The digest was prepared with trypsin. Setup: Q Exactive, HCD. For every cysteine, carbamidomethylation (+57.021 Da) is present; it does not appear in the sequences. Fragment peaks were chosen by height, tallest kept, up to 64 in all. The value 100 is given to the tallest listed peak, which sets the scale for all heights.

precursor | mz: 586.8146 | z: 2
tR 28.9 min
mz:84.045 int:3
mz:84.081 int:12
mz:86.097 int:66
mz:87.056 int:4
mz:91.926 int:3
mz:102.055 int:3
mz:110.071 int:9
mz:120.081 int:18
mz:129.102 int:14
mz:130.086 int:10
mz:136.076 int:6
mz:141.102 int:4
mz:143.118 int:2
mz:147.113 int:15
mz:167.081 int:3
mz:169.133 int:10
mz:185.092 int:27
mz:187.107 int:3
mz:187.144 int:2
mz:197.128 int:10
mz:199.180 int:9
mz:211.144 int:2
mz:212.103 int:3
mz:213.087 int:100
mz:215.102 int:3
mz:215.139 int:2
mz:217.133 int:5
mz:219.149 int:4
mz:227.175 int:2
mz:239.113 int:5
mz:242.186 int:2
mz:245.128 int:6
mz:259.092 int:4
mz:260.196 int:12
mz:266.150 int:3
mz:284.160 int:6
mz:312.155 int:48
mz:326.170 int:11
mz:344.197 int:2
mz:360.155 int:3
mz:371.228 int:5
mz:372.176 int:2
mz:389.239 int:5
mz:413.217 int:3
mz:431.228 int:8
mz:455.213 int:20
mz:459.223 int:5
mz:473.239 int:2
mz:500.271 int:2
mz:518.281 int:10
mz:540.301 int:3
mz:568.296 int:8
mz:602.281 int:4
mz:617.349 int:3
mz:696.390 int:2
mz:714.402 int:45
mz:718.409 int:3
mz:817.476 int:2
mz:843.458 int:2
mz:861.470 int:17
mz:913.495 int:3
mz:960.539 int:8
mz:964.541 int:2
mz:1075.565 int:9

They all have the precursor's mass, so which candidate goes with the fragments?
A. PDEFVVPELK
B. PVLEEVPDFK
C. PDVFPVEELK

C
Matching the b and y ions to the spectrum gives 6 for A, 4 for B and 12 for C.

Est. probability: 0.99
Peak identities: 213.087 b2, 86.097 immonium L/I, 312.155 b3, 714.402 y6, 185.092 a2, 455.213 internal PVEE, 120.081 immonium F, 861.470 y7, 147.113 y1, 129.102 y1-H2O, 84.081 immonium K-NH3, 260.196 y2, 326.170 internal PVE, 130.086 y1-NH3, 197.128 internal PV, 518.281 y4, 169.133 internal PV-CO, 1075.565 y9, 960.539 y8, 568.296 internal PVEEL, 431.228 a4, 245.128 internal FP, 284.160 a3, 371.228 y3-H2O, 389.239 y3, 459.223 b4, 217.133 internal FP-CO, 259.092 internal EE, 102.055 immonium E, 617.349 y5, 84.045 immonium E-H2O, 187.107 internal DV-CO, 215.102 internal DV, 344.197 internal VFP, 372.176 internal EEL, 473.239 internal FPVE, 242.186 y2-H2O, 500.271 y4-H2O, 843.458 y7-H2O, 696.390 y6-H2O